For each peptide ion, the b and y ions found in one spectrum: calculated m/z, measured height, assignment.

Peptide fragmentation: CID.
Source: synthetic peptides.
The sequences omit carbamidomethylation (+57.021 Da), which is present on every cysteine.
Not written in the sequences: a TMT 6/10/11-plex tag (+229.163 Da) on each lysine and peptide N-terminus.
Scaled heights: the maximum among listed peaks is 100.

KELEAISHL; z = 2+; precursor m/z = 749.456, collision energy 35
269.16; 14.0% [y2]
356.19; 19.0% [y3]
469.28; 5.0% [y4]
479.80; 16.0% [b4^2]
515.32; 31.0% [b5^2]
540.31; 11.0% [y5]
571.86; 43.0% [b6^2]
587.43; 6.0% [b1]
615.38; 51.0% [b7^2]
669.36; 8.0% [y6]
683.91; 100.0% [b8^2]
716.47; 12.0% [b2]
782.44; 6.0% [y7]
829.55; 7.0% [b3]
911.48; 3.0% [y8]
958.60; 24.0% [b4]
1029.63; 26.0% [b5]
1142.72; 59.0% [b6]
1229.75; 43.0% [b7]

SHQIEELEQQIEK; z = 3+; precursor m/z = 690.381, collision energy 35
373.73; 1.0% [y4^2]
376.28; 21.0% [y1]
437.76; 2.0% [y5^2]
454.26; 1.0% [b2]
477.25; 14.0% [b6^2]
505.32; 79.0% [y2]
533.79; 13.0% [b7^2]
558.83; 1.0% [y7^2]
582.32; 2.0% [b3]
598.31; 31.0% [b8^2]
618.40; 37.0% [y3]
662.34; 39.0% [b9^2]
695.40; 2.0% [b4]
726.37; 100.0% [b10^2]
746.46; 13.0% [y4]
782.91; 100.0% [b11^2]
824.45; 2.0% [b5]
847.43; 36.0% [b12^2]
874.52; 7.0% [y5]
876.97; 2.0% [y12^2]
953.49; 2.0% [b6]
1003.56; 3.0% [y6]
1066.57; 5.0% [b7]
1195.62; 4.0% [b8]
1323.67; 1.0% [b9]

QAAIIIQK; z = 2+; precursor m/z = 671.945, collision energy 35
358.23; 31.4% [b1]
376.28; 100.0% [y1]
422.30; 3.9% [y5^2]
429.27; 66.7% [b2]
457.82; 7.8% [y6^2]
493.33; 13.7% [y7^2]
500.30; 70.6% [b3]
504.33; 49.0% [y2]
613.39; 86.3% [b4]
617.42; 68.6% [y3]
726.47; 68.6% [b5]
730.50; 70.6% [y4]
839.56; 33.3% [b6]
843.59; 60.8% [y5]
914.62; 66.7% [y6]
967.61; 37.3% [b7]
985.66; 68.6% [y7]

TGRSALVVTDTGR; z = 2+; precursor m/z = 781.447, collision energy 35
331.22; 1.0% [b1]
333.19; 72.0% [y3]
388.24; 1.0% [b2]
408.25; 1.0% [b6^2]
430.75; 1.0% [y8^2]
448.22; 2.0% [y4]
457.78; 5.0% [b7^2]
466.26; 1.0% [y9^2]
507.32; 4.0% [b8^2]
544.34; 6.0% [b3]
549.26; 3.0% [y5]
557.84; 2.0% [b9^2]
587.83; 1.0% [y11^2]
615.36; 29.0% [b10^2]
616.34; 1.0% [y12^2]
631.37; 2.0% [b4]
648.33; 4.0% [y6]
665.88; 3.0% [b11^2]
694.39; 8.0% [b12^2]
702.41; 8.0% [b5]
747.40; 3.0% [y7]
815.49; 3.0% [b6]
860.48; 3.0% [y8]
914.56; 6.0% [b7]
931.52; 6.0% [y9]
1013.63; 6.0% [b8]
1018.55; 12.0% [y10]
1114.68; 3.0% [b9]
1229.71; 100.0% [b10]
1231.68; 5.0% [y12]
1330.75; 1.0% [b11]
1387.77; 7.0% [b12]

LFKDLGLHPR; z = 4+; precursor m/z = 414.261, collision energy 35
175.12; 2.0% [y1]
205.12; 4.0% [y3^2]
261.66; 2.0% [y4^2]
272.17; 12.0% [y2]
290.17; 5.0% [y5^2]
346.71; 61.0% [y6^2]
409.23; 4.0% [y3]
424.29; 2.0% [b3^2]
461.62; 6.0% [b8^3]
481.81; 100.0% [b4^2]
522.31; 2.0% [y4]
538.35; 2.0% [b5^2]
566.86; 18.0% [b6^2]
579.34; 3.0% [y5]
623.40; 16.0% [b7^2]